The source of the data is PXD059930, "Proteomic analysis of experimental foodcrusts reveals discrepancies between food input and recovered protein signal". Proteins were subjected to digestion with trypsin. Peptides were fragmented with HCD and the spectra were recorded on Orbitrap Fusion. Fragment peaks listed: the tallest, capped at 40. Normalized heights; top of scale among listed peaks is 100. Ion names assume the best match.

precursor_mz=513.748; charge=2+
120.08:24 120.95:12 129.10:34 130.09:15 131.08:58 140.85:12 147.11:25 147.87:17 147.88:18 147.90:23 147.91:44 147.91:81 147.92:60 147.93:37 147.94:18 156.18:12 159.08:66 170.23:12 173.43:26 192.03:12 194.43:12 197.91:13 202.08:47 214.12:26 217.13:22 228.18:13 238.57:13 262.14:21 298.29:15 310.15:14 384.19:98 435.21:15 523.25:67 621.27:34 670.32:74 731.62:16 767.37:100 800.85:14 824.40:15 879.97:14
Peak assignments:
m/z 120.08: imm. F
m/z 129.10: y1-H2O
m/z 130.09: y1-NH3
m/z 131.08: a2
m/z 147.11: y1
m/z 159.08: b2
m/z 262.14: y2
m/z 384.19: y7(2+)
m/z 523.25: y5
m/z 621.27: int. PFGGFD
m/z 670.32: y6
m/z 767.37: y7
Candidate peptides:
1. SATPFGGFDK (99%)
Mods: none
Elemental formula: C47H67N11O15
Monoisotopic mass: 1025.4818 Da
Cleavages seen: 6 of 9
Measured neutral mass: 1025.481 Da
Residues whose order the peaks leave open: S1-A2, G6-F8